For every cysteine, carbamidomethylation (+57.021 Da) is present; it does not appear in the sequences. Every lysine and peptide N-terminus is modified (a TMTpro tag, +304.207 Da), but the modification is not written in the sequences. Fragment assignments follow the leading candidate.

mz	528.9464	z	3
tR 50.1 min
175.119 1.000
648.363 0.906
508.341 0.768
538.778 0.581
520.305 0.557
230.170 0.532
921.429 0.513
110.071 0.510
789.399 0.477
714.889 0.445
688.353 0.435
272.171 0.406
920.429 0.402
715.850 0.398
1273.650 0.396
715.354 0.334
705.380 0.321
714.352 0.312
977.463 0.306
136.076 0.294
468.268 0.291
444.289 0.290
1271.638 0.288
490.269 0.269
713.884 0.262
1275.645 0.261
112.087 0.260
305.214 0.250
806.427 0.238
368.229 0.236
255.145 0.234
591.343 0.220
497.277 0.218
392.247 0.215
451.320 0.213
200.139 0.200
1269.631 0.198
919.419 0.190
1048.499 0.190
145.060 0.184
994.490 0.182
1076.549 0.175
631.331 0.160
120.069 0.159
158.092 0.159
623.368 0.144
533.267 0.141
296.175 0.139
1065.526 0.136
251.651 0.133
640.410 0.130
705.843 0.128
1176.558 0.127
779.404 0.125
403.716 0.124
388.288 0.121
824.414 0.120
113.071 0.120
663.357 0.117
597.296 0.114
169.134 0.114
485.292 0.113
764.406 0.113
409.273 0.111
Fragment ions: 112.087 is immonium R-NH3; 136.076 is immonium Y; 158.092 is y1-NH3; 175.119 is y1; 255.145 is y2-NH3; 272.171 is y2; 305.214 is tag ion; 392.247 is b1; 403.716 is y7++; 468.268 is y4-NH3; 485.292 is y4; 520.305 is b2; 533.267 is y10++; 591.343 is b3; 597.296 is y11++; 631.331 is b4-NH3; 648.363 is b4; 688.353 is y6-NH3; 705.380 is y6; 779.404 is b5; 789.399 is y7-NH3; 806.427 is y7; 977.463 is y9-NH3; 994.490 is y9; 1048.499 is y10-NH3; 1065.526 is y10; 1176.558 is y11-NH3
First choice: SQAGMTGYGRPR [0.99]
Error: +0.7 ppm
Bond coverage: 9 of 11
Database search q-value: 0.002
Observed mass: 1583.817 Da
Order not shown by the fragments: G7-Y8, G9-R10

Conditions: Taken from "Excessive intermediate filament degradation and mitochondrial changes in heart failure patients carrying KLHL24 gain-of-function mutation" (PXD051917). The sample was obtained from Homo sapiens. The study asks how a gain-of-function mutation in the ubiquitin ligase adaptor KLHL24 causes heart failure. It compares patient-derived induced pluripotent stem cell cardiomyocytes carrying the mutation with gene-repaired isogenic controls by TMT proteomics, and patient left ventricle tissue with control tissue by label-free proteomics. enzyme=trypsin. Fragmentation was carried out by HCD, with Orbitrap Exploris 480 as the instrument.